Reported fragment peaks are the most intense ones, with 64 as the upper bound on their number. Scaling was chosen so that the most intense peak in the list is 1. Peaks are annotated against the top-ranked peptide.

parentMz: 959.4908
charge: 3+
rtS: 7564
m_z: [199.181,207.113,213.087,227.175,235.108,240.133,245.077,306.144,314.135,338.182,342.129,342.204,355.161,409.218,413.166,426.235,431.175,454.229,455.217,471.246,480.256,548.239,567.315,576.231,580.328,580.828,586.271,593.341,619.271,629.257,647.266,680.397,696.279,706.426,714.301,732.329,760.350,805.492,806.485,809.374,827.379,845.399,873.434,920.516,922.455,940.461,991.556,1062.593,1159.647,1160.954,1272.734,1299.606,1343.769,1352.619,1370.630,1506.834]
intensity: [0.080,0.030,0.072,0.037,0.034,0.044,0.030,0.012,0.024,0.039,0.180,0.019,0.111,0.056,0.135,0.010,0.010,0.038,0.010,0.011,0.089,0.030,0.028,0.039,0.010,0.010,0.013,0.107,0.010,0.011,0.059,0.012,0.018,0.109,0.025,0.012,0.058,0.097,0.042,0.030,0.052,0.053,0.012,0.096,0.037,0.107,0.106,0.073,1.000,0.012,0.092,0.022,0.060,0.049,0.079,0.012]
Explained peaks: 199.181 -> a2; 207.113 -> internal AY-CO; 213.087 -> internal PD; 227.175 -> b2; 235.108 -> internal AY; 240.133 -> internal PAA; 245.077 -> internal DE; 306.144 -> internal AYA; 338.182 -> y2; 342.129 -> internal PDE; 342.204 -> b3; 355.161 -> internal PAAD; 409.218 -> y3; 413.166 -> internal PDEA; 454.229 -> internal PAADV; 471.246 -> b4; 480.256 -> y4; 567.315 -> internal PAADVL; 576.231 -> internal PDEAY; 580.328 -> y11^2; 580.828 -> y11^2+i; 586.271 -> b5; 593.341 -> y5; 647.266 -> internal PDEAYA; 706.426 -> y6; 805.492 -> y7; 827.379 -> b8-H2O; 920.516 -> y8; 940.461 -> b9-H2O; 991.556 -> y9; 1062.593 -> y10; 1159.647 -> y11; 1272.734 -> y12; 1299.606 -> b12; 1343.769 -> y13; 1352.619 -> b13-H2O; 1370.630 -> b13; 1506.834 -> y14
Matches: {"LIDEDGTTLPDEAYALPAADVLLAAYR": "99%"}
Calculated mass: 2875.4491 Da
Mass error: +0.5 ppm
Order not fixed by the main ion series: G6-E12, Y26-R27

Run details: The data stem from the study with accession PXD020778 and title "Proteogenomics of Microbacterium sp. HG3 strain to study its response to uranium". Sampled organism(s): Microbacterium sp. Sample conditions: strain: HG3. Digestion protease: trypsin. Measurements were performed with Q Exactive HF as the instrument.